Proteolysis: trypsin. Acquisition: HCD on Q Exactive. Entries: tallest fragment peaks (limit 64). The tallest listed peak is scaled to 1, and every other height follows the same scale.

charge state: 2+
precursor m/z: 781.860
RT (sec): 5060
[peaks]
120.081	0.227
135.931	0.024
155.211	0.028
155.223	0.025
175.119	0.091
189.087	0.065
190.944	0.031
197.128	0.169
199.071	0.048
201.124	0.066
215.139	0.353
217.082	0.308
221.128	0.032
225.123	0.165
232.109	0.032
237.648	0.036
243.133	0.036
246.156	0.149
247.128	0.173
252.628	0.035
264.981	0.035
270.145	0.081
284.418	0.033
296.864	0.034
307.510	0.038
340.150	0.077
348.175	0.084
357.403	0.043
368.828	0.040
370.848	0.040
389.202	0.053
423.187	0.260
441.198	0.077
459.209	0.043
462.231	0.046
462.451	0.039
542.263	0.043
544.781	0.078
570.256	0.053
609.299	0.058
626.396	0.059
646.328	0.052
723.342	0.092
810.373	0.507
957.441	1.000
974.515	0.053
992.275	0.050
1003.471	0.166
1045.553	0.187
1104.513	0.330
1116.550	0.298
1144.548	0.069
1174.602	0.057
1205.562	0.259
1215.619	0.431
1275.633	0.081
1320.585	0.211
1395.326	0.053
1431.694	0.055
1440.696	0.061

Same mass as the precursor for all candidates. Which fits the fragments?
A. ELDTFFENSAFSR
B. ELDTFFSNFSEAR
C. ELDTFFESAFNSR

B, which is ELDTFFSNFSEAR.

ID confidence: 0.99
Ion assignments: 175.119 (y(1) +R); 246.156 (y(2) +A); 462.231 (y(4) +SE); 609.299 (y(5) +F); 723.342 (y(6) +N); 810.373 (y(7) +S); 957.441 (y(8) +F); 1104.513 (y(9) +F); 1205.562 (y(10) +T); 1320.585 (y(11) +D); 243.133 (b(2) +EL); 459.209 (b(4) +DT); 225.123 (b(2)-H2O); 340.150 (b(3)-H2O); 441.198 (b(4)-H2O); 215.139 (a(2)); 189.087 (internal DT-CO); 199.071 (internal DT-H2O); 217.082 (internal DT); 120.081 (imm. F)
Looks chimeric with: SSLTEAERELVTDL/2 at m/z 781.90, with 247.128 (y(2)); 348.175 (y(3)); 389.202 (b(4)); 974.515 (y(8)); 1003.471 (b(9)); 1045.553 (y(9)); 1116.550 (b(10)); 1174.602 (y(10)); 1215.619 (b(11)); 1431.694 (b(13))